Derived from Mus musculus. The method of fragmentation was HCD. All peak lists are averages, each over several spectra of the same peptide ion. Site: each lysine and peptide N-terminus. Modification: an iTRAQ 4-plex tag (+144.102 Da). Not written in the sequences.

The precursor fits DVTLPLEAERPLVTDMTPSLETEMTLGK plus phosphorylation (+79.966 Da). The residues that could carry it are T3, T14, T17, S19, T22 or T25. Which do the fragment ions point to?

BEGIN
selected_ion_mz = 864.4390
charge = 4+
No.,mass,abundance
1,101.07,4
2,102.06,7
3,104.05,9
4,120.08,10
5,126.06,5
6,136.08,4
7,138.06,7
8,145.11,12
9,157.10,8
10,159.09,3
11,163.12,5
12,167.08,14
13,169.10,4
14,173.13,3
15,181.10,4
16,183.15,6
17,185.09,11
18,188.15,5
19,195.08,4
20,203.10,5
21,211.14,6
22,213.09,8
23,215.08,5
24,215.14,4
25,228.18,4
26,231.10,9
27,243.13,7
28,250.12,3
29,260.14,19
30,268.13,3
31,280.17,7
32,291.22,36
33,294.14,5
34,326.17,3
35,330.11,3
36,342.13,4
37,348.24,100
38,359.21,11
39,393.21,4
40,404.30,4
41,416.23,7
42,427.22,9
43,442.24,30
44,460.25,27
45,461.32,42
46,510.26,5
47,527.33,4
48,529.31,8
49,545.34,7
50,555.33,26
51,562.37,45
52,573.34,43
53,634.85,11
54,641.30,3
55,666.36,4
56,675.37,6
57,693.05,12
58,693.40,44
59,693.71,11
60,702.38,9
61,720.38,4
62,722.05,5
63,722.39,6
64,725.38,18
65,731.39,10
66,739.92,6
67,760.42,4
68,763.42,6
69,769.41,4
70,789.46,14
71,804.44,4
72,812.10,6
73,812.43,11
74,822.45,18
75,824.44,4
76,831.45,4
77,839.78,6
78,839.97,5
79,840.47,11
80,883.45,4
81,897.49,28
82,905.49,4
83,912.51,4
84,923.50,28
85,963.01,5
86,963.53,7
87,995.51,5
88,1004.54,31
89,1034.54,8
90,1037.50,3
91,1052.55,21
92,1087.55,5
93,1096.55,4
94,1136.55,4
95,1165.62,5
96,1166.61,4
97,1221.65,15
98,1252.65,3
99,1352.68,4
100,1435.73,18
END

Modification site T17, peptide DVTLPLEAERPLVTDMT(+79.97)PSLETEMTLGK. Agreement with y11++ at 675.37 and y10+ at 1252.65 is found for T17 but not for S19. b15++ at 897.49 and b16++ at 963.01: consistent with T17, not with T14. Judged by y11++ at 675.37, y7+ at 923.50 and y8+ at 1052.55, the fit is to T17 and not to T22.

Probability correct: 90%
Could also be: DVTLPLEAERPLVTDMTPS(+79.97)LETEMTLGK (5%)
Interpreted peaks (first sequence):
348.24: y2+
562.37: y4+
693.40: y5+
573.34: b4+
461.32: y3+
291.22: y1+
1004.54: b17-H3PO4++
442.24: b3-H2O+
923.50: y7+
897.49: b15++
460.25: b3+
555.33: b4-H2O+
1052.55: y8+
260.14: b1+
822.45: y6+
789.46: b13++
167.08: internal-PS-H2O
145.11: tag ion
359.21: b2+
634.85: b10++
185.09: internal-PS
104.05: imm M
427.22: internal-PSLE
231.10: internal-ET
157.10: internal-PS-CO
1034.54: y8-H2O+
213.09: internal-ET-H2O
963.53: b16++ M+1
243.13: internal-LE
545.34: y4-NH3+
102.06: imm E
739.92: b12++
211.14: internal-LP
675.37: y11++
183.15: internal-LP-CO
963.01: b16++
1165.62: y9+
839.97: b14++
203.10: internal-ET-CO
912.51: b7+
905.49: y7-H2O+
215.14: internal-TL
1136.55: b19-H2O++
666.36: y11-H2O++
804.44: y6-H2O+
1166.61: y9+ M+1
1252.65: y10+